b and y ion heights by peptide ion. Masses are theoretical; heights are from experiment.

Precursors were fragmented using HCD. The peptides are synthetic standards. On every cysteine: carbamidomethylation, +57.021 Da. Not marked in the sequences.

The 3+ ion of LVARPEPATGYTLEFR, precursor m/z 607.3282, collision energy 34
175.12 : 24 <y1>
213.16 : 21 <b2>
220.65 : 1 <b4^2+>
226.12 : 2 <y3^2+>
269.18 : 1 <b5^2+>
282.66 : 1 <y4^2+>
284.20 : 1 <b3>
322.19 : 58 <y2>
333.18 : 1 <y5^2+>
333.70 : 5 <b6^2+>
382.23 : 13 <b7^2+>
414.72 : 1 <y6^2+>
417.75 : 3 <b8^2+>
440.30 : 13 <b4>
451.23 : 39 <y3>
468.27 : 3 <b9^2+>
496.78 : 2 <b10^2+>
529.27 : 1 <y9^2+>
537.35 : 3 <b5>
564.31 : 58 <y4>
577.80 : 2 <y10^2+>
578.31 : 1 <b11^2+>
628.84 : 2 <b12^2+>
665.36 : 100 <y5>
666.39 : 65 <b6>
690.84 : 1 <y12^2+>
763.45 : 2 <b7>
768.89 : 2 <y13^2+>
804.41 : 46 <y14^2+>
823.43 : 1 <b15^2+>
828.43 : 39 <y6>
834.48 : 50 <b8>
853.95 : 13 <y15^2+>
885.45 : 70 <y7>
935.53 : 13 <b9>
986.49 : 46 <y8>
992.55 : 47 <b10>
1057.53 : 8 <y9>
1154.58 : 7 <y10>
1155.62 : 9 <b11>
1256.66 : 2 <b12>
1380.68 : 5 <y12>

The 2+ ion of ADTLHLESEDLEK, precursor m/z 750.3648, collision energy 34
147.11 : 33 <y1>
187.07 : 10 <b2>
276.16 : 17 <y2>
288.12 : 27 <b3>
389.24 : 20 <y3>
504.27 : 10 <y4>
538.26 : 31 <b5>
550.27 : 32 <y9^2+>
651.35 : 19 <b6>
720.34 : 18 <y6>
780.39 : 10 <b7>
849.38 : 33 <y7>
867.42 : 7 <b8>
962.47 : 100 <y8>
1099.53 : 31 <y9>
1111.49 : 35 <b10>
1224.57 : 8 <b11>
1353.62 : 7 <b12>

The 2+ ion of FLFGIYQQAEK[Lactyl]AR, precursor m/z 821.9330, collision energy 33
175.12 : 37 <y1>
246.16 : 9 <y2>
261.16 : 38 <b2>
408.23 : 3 <b3>
446.27 : 14 <y3>
465.25 : 16 <b4>
533.27 : 2 <y8^2+>
575.31 : 11 <y4>
646.35 : 22 <y5>
774.41 : 30 <y6>
902.47 : 36 <y7>
1065.53 : 100 <y8>
1178.62 : 12 <y9>
1235.64 : 46 <y10>
1382.71 : 32 <y11>

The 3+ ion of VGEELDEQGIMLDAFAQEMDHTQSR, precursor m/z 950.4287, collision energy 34
157.10 : 34 <b2>
175.12 : 58 <y1>
262.15 : 18 <y2>
286.14 : 45 <b3>
390.21 : 16 <y3>
415.18 : 30 <b4>
491.26 : 34 <y4>
601.76 : 9 <y10^2+>
628.32 : 100 <y5>
675.30 : 10 <y11^2+>
743.34 : 27 <y6>
768.33 : 14 <y13^2+>
824.87 : 9 <y14^2+>
874.38 : 48 <y7>
890.39 : 15 <y15^2+>
1003.43 : 39 <y8>
1104.00 : 10 <y19^2+>
1131.48 : 52 <y9>
1202.52 : 79 <y10>
1349.59 : 49 <y11>
1420.63 : 28 <y12>
1535.65 : 39 <y13>
1648.74 : 15 <y14>
1779.78 : 23 <y15>

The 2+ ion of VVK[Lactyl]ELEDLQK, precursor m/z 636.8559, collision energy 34
147.11 : 30 <y1>
199.14 : 28 <b2>
275.17 : 19 <y2>
373.21 : 33 <y6^2+>
388.26 : 24 <y3>
399.26 : 22 <b3>
503.28 : 24 <y4>
528.30 : 6 <b4>
537.79 : 16 <y8^2+>
587.32 : 7 <y9^2+>
632.33 : 24 <y5>
745.41 : 51 <y6>
874.45 : 75 <y7>
1074.57 : 100 <y8>
1173.64 : 4 <y9>

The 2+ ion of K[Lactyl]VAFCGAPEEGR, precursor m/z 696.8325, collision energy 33
175.12 : 47 <y1>
232.14 : 49 <y2>
300.19 : 82 <b2>
361.18 : 21 <y3>
371.23 : 85 <b3>
518.30 : 6 <b4>
587.28 : 100 <y5>
609.78 : 5 <b11^2+>
658.32 : 19 <y6>
715.34 : 86 <y7>

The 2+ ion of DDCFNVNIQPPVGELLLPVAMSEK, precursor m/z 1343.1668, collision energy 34
147.11 : 3 <y1>
276.16 : 2 <y2>
363.19 : 11 <y3>
391.09 : 24 <b3>
494.23 : 10 <y4>
538.16 : 5 <b4>
565.27 : 18 <y5>
652.20 : 12 <b5>
751.27 : 30 <b6>
761.39 : 100 <y7>
790.44 : 12 <y15^2+>
865.31 : 5 <b7>
874.47 : 19 <y8>
978.40 : 15 <b8>
987.55 : 8 <y9>
1100.64 : 4 <y10>
1286.70 : 7 <y12>
1482.82 : 7 <y14>
1579.88 : 69 <y15>